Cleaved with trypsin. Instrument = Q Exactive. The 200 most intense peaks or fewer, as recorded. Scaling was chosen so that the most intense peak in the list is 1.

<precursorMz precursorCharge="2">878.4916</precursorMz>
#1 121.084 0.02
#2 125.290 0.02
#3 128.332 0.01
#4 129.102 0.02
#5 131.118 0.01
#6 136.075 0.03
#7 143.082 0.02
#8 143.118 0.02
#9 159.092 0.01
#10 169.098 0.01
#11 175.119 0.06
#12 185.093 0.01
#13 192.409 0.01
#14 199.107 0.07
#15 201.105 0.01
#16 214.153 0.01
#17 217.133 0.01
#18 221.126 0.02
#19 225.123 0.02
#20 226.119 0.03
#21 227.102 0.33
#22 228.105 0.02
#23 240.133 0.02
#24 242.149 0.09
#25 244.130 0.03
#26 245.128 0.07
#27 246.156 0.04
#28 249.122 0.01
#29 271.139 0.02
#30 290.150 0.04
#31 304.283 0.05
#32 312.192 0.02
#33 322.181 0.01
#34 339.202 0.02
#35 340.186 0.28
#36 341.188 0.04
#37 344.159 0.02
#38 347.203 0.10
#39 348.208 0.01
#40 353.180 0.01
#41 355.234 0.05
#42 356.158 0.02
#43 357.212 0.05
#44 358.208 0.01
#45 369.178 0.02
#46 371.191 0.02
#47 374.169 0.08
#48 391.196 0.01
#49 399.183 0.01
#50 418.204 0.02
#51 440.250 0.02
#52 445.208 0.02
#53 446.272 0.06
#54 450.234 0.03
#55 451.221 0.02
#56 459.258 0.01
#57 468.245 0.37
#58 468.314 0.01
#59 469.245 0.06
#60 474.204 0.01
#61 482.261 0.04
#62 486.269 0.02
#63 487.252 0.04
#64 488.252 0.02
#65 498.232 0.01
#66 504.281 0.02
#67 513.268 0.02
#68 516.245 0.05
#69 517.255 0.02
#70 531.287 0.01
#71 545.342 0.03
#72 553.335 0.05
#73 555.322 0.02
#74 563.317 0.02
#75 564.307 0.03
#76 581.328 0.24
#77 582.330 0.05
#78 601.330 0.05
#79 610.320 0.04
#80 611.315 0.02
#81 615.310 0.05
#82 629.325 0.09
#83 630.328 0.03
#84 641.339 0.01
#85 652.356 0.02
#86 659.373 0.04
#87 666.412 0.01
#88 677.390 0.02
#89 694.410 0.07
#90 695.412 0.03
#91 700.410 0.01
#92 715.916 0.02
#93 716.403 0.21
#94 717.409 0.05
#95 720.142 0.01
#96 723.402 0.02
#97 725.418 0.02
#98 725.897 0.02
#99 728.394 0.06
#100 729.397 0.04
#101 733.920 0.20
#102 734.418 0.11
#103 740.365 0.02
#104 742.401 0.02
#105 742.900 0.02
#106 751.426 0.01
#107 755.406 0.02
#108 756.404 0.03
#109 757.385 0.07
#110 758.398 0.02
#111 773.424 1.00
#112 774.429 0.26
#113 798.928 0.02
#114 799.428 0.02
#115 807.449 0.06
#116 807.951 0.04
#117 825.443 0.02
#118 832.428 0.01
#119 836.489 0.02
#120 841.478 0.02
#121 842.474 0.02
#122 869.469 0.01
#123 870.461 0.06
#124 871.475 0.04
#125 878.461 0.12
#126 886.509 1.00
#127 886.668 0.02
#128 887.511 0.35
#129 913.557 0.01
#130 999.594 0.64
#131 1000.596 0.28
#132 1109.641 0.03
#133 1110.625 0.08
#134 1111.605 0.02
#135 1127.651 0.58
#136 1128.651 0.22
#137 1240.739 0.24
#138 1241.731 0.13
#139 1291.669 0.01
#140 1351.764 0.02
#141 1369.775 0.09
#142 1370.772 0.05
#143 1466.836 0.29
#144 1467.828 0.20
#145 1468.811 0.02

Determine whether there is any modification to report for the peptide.
No, nothing to report.

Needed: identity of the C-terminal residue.
That is arginine (R).

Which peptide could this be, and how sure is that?
1) AAFPELQIIGGNVVTAR, 0.99

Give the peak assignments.
143.08 b2
175.12 y1
199.11 int PE-CO
214.15 int LQ-CO
217.13 int FP-CO
227.10 int PE
228.11 int PE M+1
242.15 int LQ
245.13 int FP
246.16 y2
271.14 int GNV
290.15 b3
340.19 int PEL
341.19 int PEL M+1
347.20 y3
348.21 y3 M+1
353.18 int ELQ-H2O
355.23 int LQI
356.16 int FPE-H2O
371.19 int ELQ
374.17 int FPE
445.21 int AFPE
446.27 y4
468.25 int PELQ
468.31 int LQII
469.25 int PELQ M+1
487.25 int FPEL
488.25 a5
498.23 b5-H2O
516.25 b5
545.34 y5
555.32 y11-H2O++
581.33 int PELQI
582.33 int PELQI M+1
601.33 a6
611.32 b6-H2O
629.33 b6
630.33 b6 M+1
694.41 int PELQII
695.41 int PELQII M+1
716.40 y7
717.41 y7 M+1
733.92 y14++
734.42 y14++ M+1
740.37 b7-NH3
755.41 y8-H2O
756.40 y8-NH3
757.39 b7
773.42 y8
774.43 y8 M+1
807.45 y15++
807.95 y15++ M+1
842.47 a8
870.46 b8
886.51 y9
887.51 y9 M+1
999.59 y10
1000.60 y10 M+1
1109.64 y11-H2O
1110.63 y11-NH3
1127.65 y11
1128.65 y11 M+1
1240.74 y12
1351.76 y13-H2O
1369.78 y13
1370.77 y13 M+1
1466.84 y14
1467.83 y14 M+1

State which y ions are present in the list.
y1, y2, y3, y4, y5, y7, y8, y9, y10, y11, y12, y13, y14 and y15.

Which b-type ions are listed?
b2, b3, b5, b6, b7 and b8.

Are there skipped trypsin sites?
No site was missed.

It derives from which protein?
Inosine-5'-monophosphate dehydrogenase (Q4VRV8), residues 276 to 292.